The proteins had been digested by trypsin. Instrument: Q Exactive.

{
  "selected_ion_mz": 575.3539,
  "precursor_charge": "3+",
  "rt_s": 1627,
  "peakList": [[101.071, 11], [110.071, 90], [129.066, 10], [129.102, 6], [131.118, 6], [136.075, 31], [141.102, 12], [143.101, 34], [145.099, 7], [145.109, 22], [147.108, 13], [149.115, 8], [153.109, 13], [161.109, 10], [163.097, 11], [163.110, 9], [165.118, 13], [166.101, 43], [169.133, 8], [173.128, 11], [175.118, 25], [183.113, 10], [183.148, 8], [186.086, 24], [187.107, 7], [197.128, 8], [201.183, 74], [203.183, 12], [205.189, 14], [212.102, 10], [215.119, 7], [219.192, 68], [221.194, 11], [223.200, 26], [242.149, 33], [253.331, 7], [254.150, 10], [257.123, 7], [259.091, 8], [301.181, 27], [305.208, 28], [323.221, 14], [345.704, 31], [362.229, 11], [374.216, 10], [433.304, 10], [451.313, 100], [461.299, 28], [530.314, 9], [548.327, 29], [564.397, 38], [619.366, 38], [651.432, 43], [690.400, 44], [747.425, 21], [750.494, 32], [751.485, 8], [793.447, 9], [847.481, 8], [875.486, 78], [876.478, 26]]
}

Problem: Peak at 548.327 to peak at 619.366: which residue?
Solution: A residue mass of 71.037, that of alanine (A), matches the observed gap of 71.039.

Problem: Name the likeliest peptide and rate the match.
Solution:
1) [iTRAQ8plex]-GVSAAGQVVSLK[iTRAQ8plex] (confidence 0.99)

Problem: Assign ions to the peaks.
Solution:
- 451.313: y1
- 875.486: b7
- 690.400: b5
- 651.432: y3
- 564.397: y2
- 619.366: b4
- 750.494: y4
- 548.327: b3
- 305.208: intact tag
- 461.299: b2
- 747.425: b6
- 362.229: b1
- 101.071: imm. Q
- 433.304: a2
- 530.314: b3-H2O
- 847.481: a7
- 257.123: internal-AGQ

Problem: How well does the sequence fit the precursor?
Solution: The calculated value is m/z 575.3557, and the resulting error is -3.2 ppm.

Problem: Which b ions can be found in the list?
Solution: b1, b2, b3, b4, b5, b6 and b7.

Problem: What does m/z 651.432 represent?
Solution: The peak at m/z 651.432 is the ion y3, which here means the last 3 residues (SLK), charge 1+.

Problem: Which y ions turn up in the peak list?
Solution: y1, y2, y3 and y4.